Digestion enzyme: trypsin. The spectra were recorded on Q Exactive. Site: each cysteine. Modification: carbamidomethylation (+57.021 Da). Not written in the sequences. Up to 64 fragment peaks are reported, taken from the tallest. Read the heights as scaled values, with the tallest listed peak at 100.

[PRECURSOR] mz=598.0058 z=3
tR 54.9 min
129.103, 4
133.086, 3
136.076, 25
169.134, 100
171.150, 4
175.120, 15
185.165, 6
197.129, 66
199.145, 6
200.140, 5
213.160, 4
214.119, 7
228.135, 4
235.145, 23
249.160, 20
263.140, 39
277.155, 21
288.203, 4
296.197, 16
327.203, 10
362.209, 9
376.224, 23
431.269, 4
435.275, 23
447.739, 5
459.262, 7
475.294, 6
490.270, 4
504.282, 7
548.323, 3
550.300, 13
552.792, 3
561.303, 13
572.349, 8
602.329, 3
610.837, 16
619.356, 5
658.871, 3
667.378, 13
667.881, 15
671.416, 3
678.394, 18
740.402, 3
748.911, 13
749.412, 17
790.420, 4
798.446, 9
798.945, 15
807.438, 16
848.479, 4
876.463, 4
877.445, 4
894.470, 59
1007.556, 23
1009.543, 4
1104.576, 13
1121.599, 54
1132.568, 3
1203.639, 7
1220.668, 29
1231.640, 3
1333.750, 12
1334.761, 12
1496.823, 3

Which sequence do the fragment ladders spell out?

Precursor (3+) at m/z 598.0058: neutral mass 1790.996 Da.

Stepping through the y ions from the C-terminus, beginning from water plus a proton (19.018):
y1 175.120: +156.102 = R
y2 288.203: +113.083 = L/I
y3 435.275: +147.072 = F
y4 550.300: +115.025 = D
y5 678.394: +128.094 = K
y6 807.438: +129.044 = E
y7 894.470: +87.032 = S
y8 1007.556: +113.086 = L/I
y9 1121.599: +114.043 = N
y10 1220.668: +99.069 = V
y11 1333.750: +113.082 = L/I
y12 1496.823: +163.073 = Y
MH+ exceeds the last y ion by 295.18, corresponding to a stretch that the mass alone does not identify

b series (read from the N-terminus; start 1.007, a proton):
b2 197.129: +196.122 = a gap consistent with P + V
b3 296.197: +99.068 = V
b4 459.262: +163.065 = Y
b5 572.349: +113.087 = L/I
b6 671.416: +99.067 = V

Partial sequence: (196.122 Da)VYLVNLSEKDFLR. Mass does not tell L from I, so L stands for either.

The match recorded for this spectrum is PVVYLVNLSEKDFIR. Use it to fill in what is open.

PV accounts for the 196.122 gap (calc. 196.121).
Peptide mass: 1790.993 Da (calculated).

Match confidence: 0.99
Peak labels:
- 136.076: imm. Y
- 169.134: a2
- 171.150: internal VV-CO
- 175.120: y1
- 185.165: internal LV-CO
- 197.129: b2
- 199.145: internal VV
- 200.140: internal NL-CO
- 213.160: internal LV
- 214.119: internal VN
- 228.135: internal NL
- 235.145: internal VY-CO
- 249.160: internal YL-CO
- 263.140: internal VY
- 277.155: internal YL
- 288.203: y2
- 296.197: b3
- 327.203: internal LVN
- 362.209: internal VVY
- 376.224: internal VYL
- 431.269: a4
- 435.275: y3
- 447.739: y7++
- 459.262: b4
- 475.294: internal VVYL
- 490.270: internal YLVN
- 504.282: y8++
- 550.300: y4
- 552.792: y9-NH3++
- 561.303: y9++
- 572.349: b5
- 602.329: y10-NH3++
- 610.837: y10++
- 658.871: y11-NH3++
- 667.378: y11++
- 667.881: y11++ isotope
- 671.416: b6
- 678.394: y5
- 740.402: y12-NH3++
- 748.911: y12++
- 749.412: y12++ isotope
- 798.446: y13++
- 798.945: y13++ isotope
- 807.438: y6
- 876.463: y7-H2O
- 877.445: y7-NH3
- 894.470: y7
- 1007.556: y8
- 1104.576: y9-NH3
- 1121.599: y9
- 1203.639: y10-NH3
- 1220.668: y10
- 1333.750: y11
- 1334.761: y11 isotope
- 1496.823: y12